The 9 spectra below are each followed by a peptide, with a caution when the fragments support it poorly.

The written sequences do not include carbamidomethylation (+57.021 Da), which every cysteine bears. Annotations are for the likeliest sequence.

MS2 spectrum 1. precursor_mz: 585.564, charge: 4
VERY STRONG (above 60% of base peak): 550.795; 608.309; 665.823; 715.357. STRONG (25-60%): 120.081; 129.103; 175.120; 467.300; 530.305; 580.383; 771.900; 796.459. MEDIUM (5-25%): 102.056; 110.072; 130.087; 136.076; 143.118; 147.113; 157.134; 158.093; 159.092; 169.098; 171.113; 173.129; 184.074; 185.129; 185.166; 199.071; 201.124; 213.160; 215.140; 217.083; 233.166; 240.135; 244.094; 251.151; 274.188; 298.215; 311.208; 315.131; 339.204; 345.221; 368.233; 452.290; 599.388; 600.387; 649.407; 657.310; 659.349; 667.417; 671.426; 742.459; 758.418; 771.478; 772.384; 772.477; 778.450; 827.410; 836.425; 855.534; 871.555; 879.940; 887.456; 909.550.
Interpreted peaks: y(12)^2 at 665.823 | y(10)^2 at 550.795 | y(13)^2 at 715.357 | y(11)^2 at 608.309 | b(8) at 796.459 | y(1) at 175.120 | b(5) at 467.300 | y(5) at 530.305 | y(14)^2 at 771.900 | b(6) at 580.383 | imm E at 102.056 | int. PAAV at 339.204 | int. VI-CO at 185.166 | b(9) at 909.550 | y(6) at 659.349 | int. PAA at 240.135 | int. IS at 201.124 | y(16)^2 at 879.940 | int. SE at 217.083 | int. IS-CO at 173.129 | b(8)-H2O at 778.450 | int. PA at 169.098 | b(4) at 368.233 | int. EGQ at 315.131 | int. SE-H2O at 199.071 | b(7)-H2O at 649.407 | y(8) at 887.456 | int. AV-CO at 143.118 | y(15)^2 at 836.425 | y(7) at 758.418 | int. VI at 213.160 | int. PAAVI at 452.290 | y(15)-H2O^2 at 827.410 | y(3) at 345.221 | y(12)-NH3^2 at 657.310 | int. AV at 171.113 | b(7) at 667.417 | y(1)-NH3 at 158.093 | y(2) at 274.188
Putative IDs:
  KPAAVISELVDDGREVEGQAVR with an M+1 precursor (prob. 0.99)
Modifications: none | Chemical formula: C99H168N30O35 | Theoretical neutral mass: 2337.2288 Da

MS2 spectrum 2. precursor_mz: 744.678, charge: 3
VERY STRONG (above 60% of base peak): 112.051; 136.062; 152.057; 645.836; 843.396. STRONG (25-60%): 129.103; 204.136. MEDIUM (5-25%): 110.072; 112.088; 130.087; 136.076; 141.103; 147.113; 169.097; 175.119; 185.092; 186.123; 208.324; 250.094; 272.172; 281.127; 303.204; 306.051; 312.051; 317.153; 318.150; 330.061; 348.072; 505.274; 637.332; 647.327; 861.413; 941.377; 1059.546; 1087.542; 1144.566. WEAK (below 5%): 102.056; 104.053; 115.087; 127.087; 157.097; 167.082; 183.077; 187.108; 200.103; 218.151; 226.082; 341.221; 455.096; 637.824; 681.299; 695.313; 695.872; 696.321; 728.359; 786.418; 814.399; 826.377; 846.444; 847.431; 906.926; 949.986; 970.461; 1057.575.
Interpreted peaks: y(13)^2 at 645.836 | b(8)-H3PO4 at 843.396 | y(1)-H2O at 129.103 | y(2) at 204.136 | y(1) at 147.113 | y(2)-H2O at 186.123 | y(3) at 303.204 | b(8) at 941.377 | y(1)-NH3 at 130.087 | y(13)-NH3^2 at 637.332 | imm R-NH3 at 112.088 | b(7)-H3PO4 at 728.359 | y(2)-NH3 at 187.108 | imm E at 102.056
Putative IDs:
  S[+79.9663]STNRLSDPRESTGSVSSVGK with an M+1 precursor (prob. 0.55)
  SS[+79.9663]TNRLSDPRESTGSVSSVGK with an M+1 precursor (prob. 0.20)
  SST[+79.9663]NRLSDPRESTGSVSSVGK with an M+1 precursor (prob. 0.05)
Localization is not certain.

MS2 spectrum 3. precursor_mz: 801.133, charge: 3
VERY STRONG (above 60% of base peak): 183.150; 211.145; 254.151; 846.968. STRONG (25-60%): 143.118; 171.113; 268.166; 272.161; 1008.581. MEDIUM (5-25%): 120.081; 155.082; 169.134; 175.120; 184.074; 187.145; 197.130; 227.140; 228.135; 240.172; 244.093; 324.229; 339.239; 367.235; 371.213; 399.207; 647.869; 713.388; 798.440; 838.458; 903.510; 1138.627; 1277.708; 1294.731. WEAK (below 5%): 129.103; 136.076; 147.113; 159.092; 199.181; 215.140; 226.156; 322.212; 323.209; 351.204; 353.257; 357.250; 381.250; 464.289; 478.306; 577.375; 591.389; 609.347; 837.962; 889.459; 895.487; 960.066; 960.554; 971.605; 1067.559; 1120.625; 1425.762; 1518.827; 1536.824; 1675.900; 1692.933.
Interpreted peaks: y(15)^2 at 846.968 | b(3)-H2O at 254.151 | int. IP at 211.145 | int. IP-CO at 183.150 | b(3) at 272.161 | y(18)^2 at 1008.581 | a(2) at 143.118 | b(2) at 171.113 | int. IPG at 268.166 | y(1) at 175.120 | int. IPI at 324.229 | int. PG at 155.082 | y(16)^2 at 903.510 | int. IT-CO at 187.145 | b(4)-H2O at 367.235 | y(11)-NH3 at 1277.708 | y(11)^2 at 647.869 | y(11) at 1294.731 | int. PGIM at 399.207 | y(15)-NH3^2 at 838.458 | imm F at 120.081 | y(12)^2 at 713.388 | y(14)^2 at 798.440 | int. IT-H2O at 197.130 | y(15) at 1692.933 | imm Y at 136.076 | int. IIPG at 381.250 | y(15)-NH3 at 1675.900 | y(15)-H2O^2 at 837.962 | int. IT at 215.140 | y(9)-NH3 at 1067.559 | b(5)-H2O at 464.289 | b(6)-H2O at 577.375 | int. PIIPGI at 591.389 | y(12) at 1425.762 | int. PIIPG at 478.306 | int. PGIMPI at 609.347 | y(7)-NH3 at 895.487
Putative IDs:
  GITIPIIPGIMPIATYASFIRR with an M+1 precursor (prob. 0.90)
Modifications: none | Chemical formula: C113H186N28O27S | Theoretical neutral mass: 2399.3763 Da

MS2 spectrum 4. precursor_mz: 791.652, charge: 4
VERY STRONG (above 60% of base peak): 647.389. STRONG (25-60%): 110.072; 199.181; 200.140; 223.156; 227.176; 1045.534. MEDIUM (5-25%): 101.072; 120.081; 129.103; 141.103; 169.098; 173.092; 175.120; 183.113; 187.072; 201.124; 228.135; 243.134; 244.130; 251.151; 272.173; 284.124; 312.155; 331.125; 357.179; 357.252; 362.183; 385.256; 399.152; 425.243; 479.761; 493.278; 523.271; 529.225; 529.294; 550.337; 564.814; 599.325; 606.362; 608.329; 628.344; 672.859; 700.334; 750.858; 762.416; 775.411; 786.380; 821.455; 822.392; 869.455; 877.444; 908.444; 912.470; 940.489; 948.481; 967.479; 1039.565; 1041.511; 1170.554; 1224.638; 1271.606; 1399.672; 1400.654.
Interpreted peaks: y(5) at 647.389 | int. LL-CO at 199.181 | imm H at 110.072 | y(9) at 1045.534 | int. LN-CO at 200.140 | int. LL at 227.176 | a(2) at 223.156 | y(1) at 175.120 | b(2) at 251.151 | int. PTSGAD at 529.225 | b(11)-H2O^2 at 599.325 | b(12)-H2O^2 at 672.859 | b(8)^2 at 479.761 | int. LN at 228.135 | y(7) at 877.444 | imm F at 120.081 | b(10)^2 at 564.814 | y(8) at 948.481 | y(6) at 762.416 | y(4) at 550.337 | int. LS at 201.124 | int. PA-CO at 141.103 | y(9)^2 at 523.271 | int. PA at 169.098 | b(11)^2 at 608.329 | int. PADD at 399.152 | int. IE at 243.134 | b(9)^2 at 529.294 | b(9)-H2O at 1039.565 | int. SGAD at 331.125 | int. LS-H2O at 183.113 | b(4) at 493.278 | b(3)-H2O at 362.183 | int. AD at 187.072 | b(7) at 821.455 | int. PAD at 284.124 | int. GADL at 357.179 | imm Q at 101.072 | b(5) at 606.362
Putative IDs:
  HIELLSQHVASFPTSGADLNPADDPYVLR with an M+1 precursor (prob. 0.90)
  HIELLSQHVASFPTSGADLN[+0.9840]PADDPYVLR (prob. 0.10)
Either deamidation, or the instrument picked a heavier isotope.
Modifications: none | Chemical formula: C141H216N38O45 | Theoretical neutral mass: 3161.5782 Da

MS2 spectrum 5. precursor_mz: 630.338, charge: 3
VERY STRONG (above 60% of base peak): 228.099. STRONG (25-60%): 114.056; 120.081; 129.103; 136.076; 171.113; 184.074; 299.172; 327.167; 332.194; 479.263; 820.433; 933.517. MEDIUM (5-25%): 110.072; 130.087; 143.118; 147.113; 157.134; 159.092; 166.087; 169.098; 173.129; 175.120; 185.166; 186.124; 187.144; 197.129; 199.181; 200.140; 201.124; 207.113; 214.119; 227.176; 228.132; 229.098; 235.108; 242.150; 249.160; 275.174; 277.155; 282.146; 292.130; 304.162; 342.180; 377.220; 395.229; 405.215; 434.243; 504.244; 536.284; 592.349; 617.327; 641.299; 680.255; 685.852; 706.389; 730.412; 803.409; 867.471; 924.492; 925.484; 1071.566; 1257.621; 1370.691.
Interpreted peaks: imm Y at 136.076 | imm F at 120.081 | b(2) at 171.113 | y(1) at 175.120 | y(2) at 304.162 | b(3) at 242.150 | y(6) at 730.412 | int. GAY at 292.130 | y(5) at 617.327 | imm H at 110.072 | y(4) at 504.244 | y(8) at 924.492 | a(4) at 377.220 | y(11) at 1257.621 | b(4) at 405.215 | a(2) at 143.118 | y(7) at 867.471 | y(7)^2 at 434.243 | y(9) at 1071.566 | y(9)^2 at 536.284 | y(12)^2 at 685.852
Putative IDs:
  IGAYILGEFGHLIAEER with an M+1 precursor (prob. 0.99)
Modifications: none | Chemical formula: C87H134N22O25 | Theoretical neutral mass: 1886.9890 Da

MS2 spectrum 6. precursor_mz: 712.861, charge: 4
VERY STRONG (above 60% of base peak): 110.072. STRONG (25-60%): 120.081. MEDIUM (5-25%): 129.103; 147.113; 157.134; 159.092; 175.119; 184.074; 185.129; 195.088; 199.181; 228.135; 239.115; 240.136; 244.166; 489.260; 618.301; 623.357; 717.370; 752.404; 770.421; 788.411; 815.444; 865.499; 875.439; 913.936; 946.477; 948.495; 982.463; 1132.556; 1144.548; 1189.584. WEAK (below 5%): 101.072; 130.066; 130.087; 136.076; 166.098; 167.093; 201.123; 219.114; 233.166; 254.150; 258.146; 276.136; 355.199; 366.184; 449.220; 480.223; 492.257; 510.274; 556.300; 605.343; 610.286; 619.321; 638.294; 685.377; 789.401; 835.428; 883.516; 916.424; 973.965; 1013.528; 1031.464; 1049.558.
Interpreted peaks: imm H at 110.072 | imm F at 120.081 | y(8) at 946.477 | y(7) at 875.439 | y(10) at 1189.584 | b(2) at 239.115 | imm W at 159.092 | int. HG at 195.088 | int. GLG at 228.135 | b(7)-H2O at 752.404 | y(1) at 175.119 | y(6) at 788.411 | b(6) at 623.357 | y(5) at 717.370 | y(9) at 1132.556 | b(7) at 770.421 | y(4) at 618.301 | int. SAV-H2O at 240.136 | b(8)-H2O at 865.499 | y(3) at 489.260 | y(18)^2 at 982.463 | y(17)^2 at 913.936 | b(6)-H2O at 605.343 | b(8) at 883.516 | b(5)-H2O at 492.257 | int. TV at 201.123 | b(5) at 510.274 | int. HG-CO at 167.093 | int. SAV at 258.146 | imm Q at 101.072
Putative IDs:
  HTATVIFIHGLGDTGHGWASAVEQWR with an M+2 precursor (prob. 0.99)
Modifications: none | Chemical formula: C129H188N38O36 | Theoretical neutral mass: 2845.4048 Da

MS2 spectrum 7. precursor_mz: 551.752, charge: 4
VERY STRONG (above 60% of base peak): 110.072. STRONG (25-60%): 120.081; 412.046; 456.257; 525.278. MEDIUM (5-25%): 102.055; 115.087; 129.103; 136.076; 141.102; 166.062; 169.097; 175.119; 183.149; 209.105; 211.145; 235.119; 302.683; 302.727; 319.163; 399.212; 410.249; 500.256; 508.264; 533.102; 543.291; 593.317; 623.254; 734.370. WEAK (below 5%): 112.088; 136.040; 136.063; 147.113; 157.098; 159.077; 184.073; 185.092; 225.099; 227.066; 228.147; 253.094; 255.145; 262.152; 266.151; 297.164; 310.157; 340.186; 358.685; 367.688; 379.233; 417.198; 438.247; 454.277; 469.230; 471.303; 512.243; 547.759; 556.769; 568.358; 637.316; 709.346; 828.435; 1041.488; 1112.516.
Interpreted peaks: imm H at 110.072 | b(5)-H3PO4 at 525.278 | imm F at 120.081 | y(4) at 500.256 | y(1) at 175.119 | imm Y at 136.076 | b(5) at 623.254 | int. HA at 209.105 | y(6) at 734.370 | y(3) at 399.212 | int. PH at 235.119 | y(5)^2 at 319.163 | b(4)-H3PO4 at 410.249 | y(10) at 1112.516 | y(10)^2 at 556.769 | int. PS-CO at 157.098 | int. PS at 185.092 | y(5)-H2O^2 at 310.157 | y(9) at 1041.488 | b(3)-H3PO4 at 297.164 | y(5) at 637.316 | y(6)-H2O^2 at 358.685 | imm R-NH3 at 112.088 | b(2) at 228.147 | y(9)-H2O^2 at 512.243 | y(2) at 262.152 | y(10)-H2O^2 at 547.759 | y(11)^3 at 417.198 | y(6)^2 at 367.688 | int. HS at 225.099
Putative IDs:
  RAS[+79.9663]LDPSFHAGYSPHTHSR with an M+1 precursor (prob. 0.95)
Modifications: phosphorylation on S3 | Chemical formula: C92H136N31O31P | Theoretical neutral mass: 2201.9756 Da

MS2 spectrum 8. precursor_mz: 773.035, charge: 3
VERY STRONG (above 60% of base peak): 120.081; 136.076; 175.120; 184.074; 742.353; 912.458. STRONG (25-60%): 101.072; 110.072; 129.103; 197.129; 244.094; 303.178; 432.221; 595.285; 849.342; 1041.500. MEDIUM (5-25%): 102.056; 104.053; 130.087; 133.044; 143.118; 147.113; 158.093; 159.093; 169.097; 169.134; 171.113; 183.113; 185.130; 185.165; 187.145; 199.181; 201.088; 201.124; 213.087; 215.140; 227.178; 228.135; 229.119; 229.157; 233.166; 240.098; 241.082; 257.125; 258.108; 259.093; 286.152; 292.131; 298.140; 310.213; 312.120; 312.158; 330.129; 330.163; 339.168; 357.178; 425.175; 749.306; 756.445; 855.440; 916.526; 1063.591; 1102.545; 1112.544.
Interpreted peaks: imm F at 120.081 | imm Y at 136.076 | y(5) at 742.353 | y(7) at 912.458 | y(1) at 175.120 | y(4) at 595.285 | y(2) at 303.178 | y(8) at 1041.500 | imm Q at 101.072 | y(3) at 432.221 | int. DQ at 244.094 | int. LD at 229.119 | int. LD-CO at 201.124 | int. GL-CO at 143.118 | int. QQ at 257.125 | int. QV at 228.135 | int. LDQ at 357.178 | b(3)-H2O at 312.120 | y(6) at 855.440 | int. YQ at 292.131 | b(3) at 330.129 | b(2) at 259.093 | y(9) at 1112.544 | b(2)-H2O at 241.082 | a(1) at 102.056 | int. EQ-H2O at 240.098 | int. EQ at 258.108 | b(6) at 749.306 | y(2)-NH3 at 286.152 | int. GL at 171.113 | int. EA at 201.088 | y(1)-NH3 at 158.093
Putative IDs:
  EEAYQQVLDQAEGLFYEQR with an M+1 precursor (prob. 0.98)
Modifications: none | Chemical formula: C102H150N26O36 | Theoretical neutral mass: 2315.0706 Da

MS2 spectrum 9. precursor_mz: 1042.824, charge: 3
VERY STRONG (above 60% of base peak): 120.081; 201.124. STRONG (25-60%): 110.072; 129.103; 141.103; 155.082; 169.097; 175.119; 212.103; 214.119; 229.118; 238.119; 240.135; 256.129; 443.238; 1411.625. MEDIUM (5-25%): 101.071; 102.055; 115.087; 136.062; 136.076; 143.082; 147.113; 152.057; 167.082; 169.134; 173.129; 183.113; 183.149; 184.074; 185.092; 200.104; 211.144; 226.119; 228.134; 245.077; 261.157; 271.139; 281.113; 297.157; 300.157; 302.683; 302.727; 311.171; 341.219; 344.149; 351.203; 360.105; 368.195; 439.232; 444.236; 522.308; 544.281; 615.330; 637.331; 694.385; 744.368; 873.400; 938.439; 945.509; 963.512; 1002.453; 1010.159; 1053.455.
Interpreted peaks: imm F at 120.081 | b(2) at 201.124 | int. TPG-H2O at 238.119 | int. TPG at 256.129 | y(1) at 175.119 | y(11) at 1411.625 | imm H at 110.072 | a(2) at 173.129 | y(7) at 938.439 | y(4) at 522.308 | y(8) at 1053.455 | y(5) at 637.331 | b(2)-H2O at 183.113 | int. HTLS at 439.232 | b(10)-H3PO4 at 963.512 | b(7) at 694.385
Putative IDs:
  SILAAHTLSS[+79.9663]PSTPGTLPNFDWDDFVTR with an M+1 precursor (prob. 0.35)
  SILAAHTLS[+79.9663]SPSTPGTLPNFDWDDFVTR with an M+1 precursor (prob. 0.30)
  SILAAHTLSSPST[+79.9663]PGTLPNFDWDDFVTR with an M+1 precursor (prob. 0.10)
  SILAAHTLSSPS[+79.9663]TPGTLPNFDWDDFVTR with an M+1 precursor (prob. 0.05)
Localization is not certain.

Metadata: The sample material stems from Neurospora crassa. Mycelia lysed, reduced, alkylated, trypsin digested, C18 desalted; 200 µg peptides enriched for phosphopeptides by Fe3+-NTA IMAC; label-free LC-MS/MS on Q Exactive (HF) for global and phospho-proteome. Protein cleavage by trypsin.